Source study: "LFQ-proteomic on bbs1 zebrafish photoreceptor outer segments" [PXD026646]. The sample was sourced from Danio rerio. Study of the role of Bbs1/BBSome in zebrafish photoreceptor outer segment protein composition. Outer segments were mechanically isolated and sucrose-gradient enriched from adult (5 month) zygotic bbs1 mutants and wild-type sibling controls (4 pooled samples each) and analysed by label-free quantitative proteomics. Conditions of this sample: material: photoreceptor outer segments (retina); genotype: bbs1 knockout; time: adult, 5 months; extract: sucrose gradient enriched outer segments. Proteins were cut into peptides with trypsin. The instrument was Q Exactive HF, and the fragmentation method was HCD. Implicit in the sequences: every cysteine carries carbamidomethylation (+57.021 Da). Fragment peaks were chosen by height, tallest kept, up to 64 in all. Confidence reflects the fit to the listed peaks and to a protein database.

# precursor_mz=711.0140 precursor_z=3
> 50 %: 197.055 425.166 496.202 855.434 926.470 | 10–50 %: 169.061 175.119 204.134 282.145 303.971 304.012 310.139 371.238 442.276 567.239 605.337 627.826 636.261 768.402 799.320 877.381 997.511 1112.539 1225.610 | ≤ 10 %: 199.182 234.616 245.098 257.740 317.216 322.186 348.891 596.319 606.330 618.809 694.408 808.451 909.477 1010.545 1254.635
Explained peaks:
- 204.13: y2
- 317.22: y3
- 618.81: y11-H2O++
- 627.83: y11++
- 694.41: y6
- 808.45: y7
- 877.38: b8
- 926.47: y16-H2O++
- 1010.55: y9
- 1254.64: y11
ID: M(+15.99)GGTYHTLPM(+15.99)TTNYLTIGK (strong)
Mods: oxidation on M1 and oxidation on M10
Precursor mass error: +3.6 ppm
Matched intensity: 18%
Backbone bonds with an ion: 6 of 18
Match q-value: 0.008
From protein: NADH-ubiquinone oxidoreductase chain 5 (mt-nd5, Q9MIY0)
Residues: 360-378
Measured neutral mass: 2130.020 Da